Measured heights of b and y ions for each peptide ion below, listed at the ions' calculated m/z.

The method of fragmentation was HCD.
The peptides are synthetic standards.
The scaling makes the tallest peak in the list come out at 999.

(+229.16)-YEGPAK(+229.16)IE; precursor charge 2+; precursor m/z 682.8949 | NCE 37
peak 261.1445 I=10 y2+
peak 393.2336 I=589 b1+
peak 522.2761 I=819 b2+
peak 552.8263 I=999 b6++
peak 579.2976 I=320 b3+
peak 609.3683 I=490 b7++
peak 676.3503 I=30 b4+
peak 689.4395 I=60 y4+
peak 747.3875 I=180 b5+
peak 786.4922 I=280 y5+
peak 843.5137 I=649 y6+
peak 972.5563 I=370 y7+

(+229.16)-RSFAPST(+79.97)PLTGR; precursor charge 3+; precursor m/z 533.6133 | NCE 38
peak 175.1190 I=290 y1+
peak 193.6393 I=60 b1++
peak 232.1404 I=70 y2+
peak 237.1553 I=150 b2++
peak 272.1661 I=150 y5++
peak 310.6895 I=130 b3++
peak 333.1881 I=150 y3+
peak 346.2081 I=260 b4++
peak 386.2713 I=20 b1+
peak 394.7345 I=310 b5++
peak 438.2505 I=130 b6++
peak 446.2722 I=120 y4+
peak 454.7155 I=10 y8++
peak 543.3250 I=999 y5+
peak 620.3718 I=40 b3+
peak 691.4089 I=130 b4+
peak 875.4937 I=20 b6+

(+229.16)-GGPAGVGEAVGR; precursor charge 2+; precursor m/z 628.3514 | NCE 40
peak 175.1190 I=779 y1+
peak 232.1404 I=250 y2+
peak 287.1917 I=440 b1+
peak 331.2088 I=140 y3+
peak 344.2131 I=559 b2+
peak 402.2459 I=879 y4+
peak 441.2659 I=60 b3+
peak 456.7485 I=10 y10++
peak 512.3030 I=320 b4+
peak 531.2885 I=50 y5+
peak 569.3245 I=999 b5+
peak 588.3100 I=260 y6+
peak 668.3929 I=629 b6+
peak 687.3784 I=80 y7+
peak 725.4144 I=460 b7+
peak 744.3999 I=250 y8+
peak 815.4370 I=100 y9+
peak 854.4570 I=679 b8+
peak 912.4897 I=250 y10+
peak 925.4941 I=460 b9+
peak 969.5112 I=220 y11+
peak 1024.5625 I=90 b10+

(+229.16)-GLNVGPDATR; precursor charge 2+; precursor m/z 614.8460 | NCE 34
peak 175.1190 I=596 y1+
peak 276.1666 I=91 y2+
peak 287.1917 I=172 b1+
peak 347.2037 I=999 y3+
peak 400.2757 I=161 b2+
peak 514.3187 I=363 b3+
peak 559.2834 I=71 y5+
peak 613.3871 I=343 b4+
peak 616.3049 I=212 y6+
peak 670.4086 I=323 b5+
peak 715.3734 I=182 y7+
peak 829.4163 I=182 y8+
peak 882.4882 I=767 b7+
peak 942.5003 I=50 y9+
peak 953.5254 I=172 b8+

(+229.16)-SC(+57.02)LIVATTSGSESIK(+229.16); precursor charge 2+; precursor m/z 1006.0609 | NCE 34
peak 317.2022 I=160 b1+
peak 376.2757 I=759 y1+
peak 477.2329 I=330 b2+
peak 489.3598 I=140 y2+
peak 576.3918 I=360 y3+
peak 590.3170 I=729 b3+
peak 703.4010 I=999 b4+
peak 705.4344 I=80 y4+
peak 792.4664 I=70 y5+
peak 802.4694 I=639 b5+
peak 849.4879 I=190 y6+
peak 873.5065 I=380 b6+
peak 936.5200 I=180 y7+
peak 974.5542 I=350 b7+
peak 1037.5676 I=190 y8+
peak 1075.6019 I=30 b8+
peak 1138.6154 I=220 y9+
peak 1209.6525 I=390 y10+
peak 1308.7208 I=220 y11+
peak 1421.8049 I=80 y12+

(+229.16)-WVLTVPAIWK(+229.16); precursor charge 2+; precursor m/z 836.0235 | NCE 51
peak 376.2757 I=220 y1+
peak 416.2495 I=999 b1+
peak 515.3179 I=569 b2+
peak 562.3550 I=190 y2+
peak 628.4020 I=280 b3+
peak 675.4391 I=40 y3+
peak 729.4497 I=120 b4+
peak 746.4763 I=20 y4+
peak 828.5181 I=10 b5+
peak 843.5290 I=40 y5+

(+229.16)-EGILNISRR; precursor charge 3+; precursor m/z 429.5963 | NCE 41
peak 166.1137 I=20 y2++
peak 175.1190 I=629 y1+
peak 209.6297 I=20 y3++
peak 266.1717 I=30 y4++
peak 323.1932 I=20 y5++
peak 331.2201 I=110 y2+
peak 359.2128 I=280 b1+
peak 379.7352 I=40 y6++
peak 416.2343 I=999 b2+
peak 418.2521 I=70 y3+
peak 436.2773 I=30 y7++
peak 464.7880 I=90 y8++
peak 529.3184 I=699 b3+
peak 531.3362 I=40 y4+
peak 642.4024 I=150 b4+
peak 645.3791 I=30 y5+
peak 756.4453 I=120 b5+
peak 758.4631 I=40 y6+
peak 869.5294 I=20 b6+

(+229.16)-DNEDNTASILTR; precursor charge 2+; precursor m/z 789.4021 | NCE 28
peak 175.1190 I=450 y1+
peak 345.1971 I=519 b1+
peak 459.2401 I=130 b2+
peak 588.2827 I=230 b3+
peak 703.3096 I=999 b4+
peak 761.4516 I=90 y7+
peak 817.3525 I=160 b5+
peak 875.4945 I=899 y8+
peak 918.4002 I=140 b6+
peak 989.4373 I=190 b7+
peak 990.5214 I=100 y9+
peak 1076.4694 I=220 b8+
peak 1189.5535 I=180 b9+
peak 1233.6069 I=320 y11+
peak 1302.6375 I=140 b10+
peak 1403.6852 I=140 b11+

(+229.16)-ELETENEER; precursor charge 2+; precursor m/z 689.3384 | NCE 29
peak 175.1190 I=609 y1+
peak 304.1616 I=999 y2+
peak 359.2128 I=320 b1+
peak 472.2969 I=140 b2+
peak 547.2471 I=330 y4+
peak 601.3395 I=420 b3+
peak 676.2897 I=30 y5+
peak 702.3871 I=120 b4+
peak 777.3373 I=290 y6+
peak 831.4297 I=390 b5+
peak 906.3799 I=130 y7+
peak 945.4727 I=160 b6+
peak 1019.4640 I=290 y8+
peak 1074.5153 I=859 b7+
peak 1203.5579 I=380 b8+

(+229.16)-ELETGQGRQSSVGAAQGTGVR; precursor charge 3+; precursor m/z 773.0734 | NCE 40
peak 175.1190 I=819 y1+
peak 274.1874 I=50 y2+
peak 359.2128 I=699 b1+
peak 380.2090 I=20 y8++
peak 432.2565 I=80 y4+
peak 472.2969 I=290 b2+
peak 489.2780 I=230 y5+
peak 550.7985 I=220 b8++
peak 601.3395 I=679 b3+
peak 614.8278 I=40 b9++
peak 617.3365 I=150 y6+
peak 658.3438 I=90 b10++
peak 687.3658 I=60 y14++
peak 688.3737 I=300 y7+
peak 701.8598 I=170 b11++
peak 702.3871 I=410 b4+
peak 715.8766 I=70 y15++
peak 751.3940 I=90 b12++
peak 759.4108 I=480 y8+
peak 779.9059 I=450 y16++
peak 808.4166 I=110 y17++
peak 815.4233 I=450 b14++
peak 816.4323 I=999 y9+
peak 850.9419 I=320 b15++
peak 858.9404 I=340 y18++
peak 887.4672 I=310 b6+
peak 914.9712 I=160 b16++
peak 915.5007 I=410 y10+
peak 923.4617 I=140 y19++
peak 943.4819 I=180 b17++
peak 944.4886 I=230 b7+
peak 980.0038 I=400 y20++
peak 994.0057 I=60 b18++
peak 1002.5327 I=370 y11+
peak 1022.5165 I=110 b19++
peak 1072.0507 I=260 b20++
peak 1089.5647 I=460 y12+
peak 1217.6233 I=320 y13+
peak 1315.6804 I=20 b10+
peak 1402.7124 I=20 b11+
peak 1700.8765 I=40 b15+

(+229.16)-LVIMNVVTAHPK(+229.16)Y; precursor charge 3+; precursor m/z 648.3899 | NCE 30
peak 318.6996 I=30 y3++
peak 343.2543 I=30 b1+
peak 387.2290 I=130 y4++
peak 422.7476 I=20 y5++
peak 442.3227 I=40 b2+
peak 473.2714 I=70 y6++
peak 522.8056 I=50 y7++
peak 539.3391 I=50 y2+
peak 555.4067 I=90 b3+
peak 636.3918 I=999 y3+
peak 654.3890 I=140 b10++
peak 686.4473 I=70 b4+
peak 694.8815 I=10 y10++
peak 773.4507 I=110 y4+
peak 800.4902 I=260 b5+
peak 800.9578 I=20 y12++
peak 844.4879 I=80 y5+
peak 899.5586 I=180 b6+
peak 945.5355 I=120 y6+
peak 998.6270 I=60 b7+
peak 1044.6040 I=30 y7+
peak 1099.6747 I=30 b8+
peak 1170.7118 I=60 b9+

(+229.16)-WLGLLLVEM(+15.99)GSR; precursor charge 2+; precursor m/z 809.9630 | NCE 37
peak 175.1190 I=260 y1+
peak 262.1510 I=50 y2+
peak 319.1725 I=170 y3+
peak 416.2495 I=999 b1+
peak 466.2079 I=100 y4+
peak 529.3336 I=490 b2+
peak 586.3550 I=380 b3+
peak 595.2504 I=20 y5+
peak 694.3188 I=20 y6+
peak 699.4391 I=609 b4+
peak 807.4029 I=40 y7+
peak 812.5232 I=769 b5+
peak 920.4870 I=40 y8+
peak 925.6072 I=589 b6+
peak 1024.6757 I=300 b7+
peak 1033.5710 I=20 y9+
peak 1090.5925 I=100 y10+
peak 1153.7183 I=200 b8+
peak 1203.6765 I=80 y11+
peak 1444.8071 I=10 b11+

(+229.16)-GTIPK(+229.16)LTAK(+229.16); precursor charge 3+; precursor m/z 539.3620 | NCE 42
peak 287.1917 I=220 b1+
peak 376.2757 I=869 y1+
peak 388.2393 I=969 b2+
peak 447.3128 I=280 y2+
peak 478.3207 I=240 b5++
peak 501.3234 I=839 b3+
peak 509.8549 I=50 y5++
peak 534.8627 I=190 b6++
peak 548.3605 I=559 y3+
peak 558.3813 I=999 y6++
peak 585.3865 I=170 b7++
peak 614.9233 I=120 y7++
peak 620.9051 I=80 b8++
peak 661.4446 I=320 y4+
peak 1018.7025 I=60 y5+
peak 1115.7552 I=190 y6+

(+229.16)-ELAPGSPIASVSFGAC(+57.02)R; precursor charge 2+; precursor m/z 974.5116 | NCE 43
peak 175.1190 I=120 y1+
peak 335.1496 I=30 y2+
peak 359.2128 I=999 b1+
peak 406.1867 I=20 y3+
peak 463.2082 I=50 y4+
peak 472.2969 I=589 b2+
peak 543.3340 I=360 b3+
peak 610.2766 I=40 y5+
peak 640.3867 I=20 b4+
peak 784.4402 I=90 b6+
peak 796.3770 I=30 y7+
peak 883.4091 I=40 y8+
peak 954.4462 I=50 y9+
peak 994.5771 I=10 b8+
peak 1067.5303 I=10 y10+
peak 1164.5830 I=80 y11+
peak 1251.6150 I=10 y12+
peak 1308.6365 I=30 y13+
peak 1405.6892 I=140 y14+
peak 1476.7263 I=30 y15+
peak 1589.8104 I=20 y16+